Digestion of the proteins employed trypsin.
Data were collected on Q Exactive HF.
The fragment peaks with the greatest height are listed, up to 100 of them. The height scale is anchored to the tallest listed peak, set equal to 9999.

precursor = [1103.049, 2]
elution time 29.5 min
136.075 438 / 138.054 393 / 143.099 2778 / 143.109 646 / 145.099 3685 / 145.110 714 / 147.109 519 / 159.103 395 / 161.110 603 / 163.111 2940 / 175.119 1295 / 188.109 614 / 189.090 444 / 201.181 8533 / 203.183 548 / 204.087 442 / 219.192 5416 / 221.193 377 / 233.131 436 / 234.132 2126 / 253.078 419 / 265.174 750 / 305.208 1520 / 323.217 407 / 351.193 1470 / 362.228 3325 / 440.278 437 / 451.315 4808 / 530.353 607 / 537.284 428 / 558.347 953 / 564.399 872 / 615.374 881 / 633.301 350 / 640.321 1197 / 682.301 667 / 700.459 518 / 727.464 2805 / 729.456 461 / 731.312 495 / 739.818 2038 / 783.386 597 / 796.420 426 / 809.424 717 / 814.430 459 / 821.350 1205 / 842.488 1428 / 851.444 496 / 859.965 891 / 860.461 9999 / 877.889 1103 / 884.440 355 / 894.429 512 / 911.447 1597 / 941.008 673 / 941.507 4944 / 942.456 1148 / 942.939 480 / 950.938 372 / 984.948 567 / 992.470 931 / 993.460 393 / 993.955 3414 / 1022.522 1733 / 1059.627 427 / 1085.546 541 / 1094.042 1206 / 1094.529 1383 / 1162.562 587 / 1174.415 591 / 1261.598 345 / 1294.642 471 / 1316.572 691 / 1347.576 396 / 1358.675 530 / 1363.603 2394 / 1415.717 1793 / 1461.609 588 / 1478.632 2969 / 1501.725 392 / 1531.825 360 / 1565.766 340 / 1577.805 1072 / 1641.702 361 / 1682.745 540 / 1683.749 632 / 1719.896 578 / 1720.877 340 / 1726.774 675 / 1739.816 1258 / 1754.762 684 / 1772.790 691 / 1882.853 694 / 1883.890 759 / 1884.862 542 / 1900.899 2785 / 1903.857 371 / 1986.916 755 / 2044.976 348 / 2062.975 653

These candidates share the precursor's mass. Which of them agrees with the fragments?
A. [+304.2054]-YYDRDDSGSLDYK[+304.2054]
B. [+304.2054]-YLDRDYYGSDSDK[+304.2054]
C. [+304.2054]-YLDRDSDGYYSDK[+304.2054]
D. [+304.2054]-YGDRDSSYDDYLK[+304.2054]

D
The matched b and y ions number 7 for A, 3 for B, 3 for C and 18 for D.

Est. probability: 99%
Ions assigned:
ion	m/z
immonium Y	136.075
a1	440.278
y1	451.315
y2	564.399
b3	640.321
b9++	682.301
y3	727.464
b10-NH3++	731.312
b10++	739.818
y10++	783.386
b4	796.420
b11++	821.350
y4	842.488
b12++	877.889
b5-NH3	894.429
b5	911.447
precursor-H2O++	1094.042
precursor-NH3++	1094.529
y8	1294.642
b9	1363.603
b10-NH3	1461.609
b10	1478.632
y10	1565.766
b11	1641.702
a12	1726.774
b12	1754.762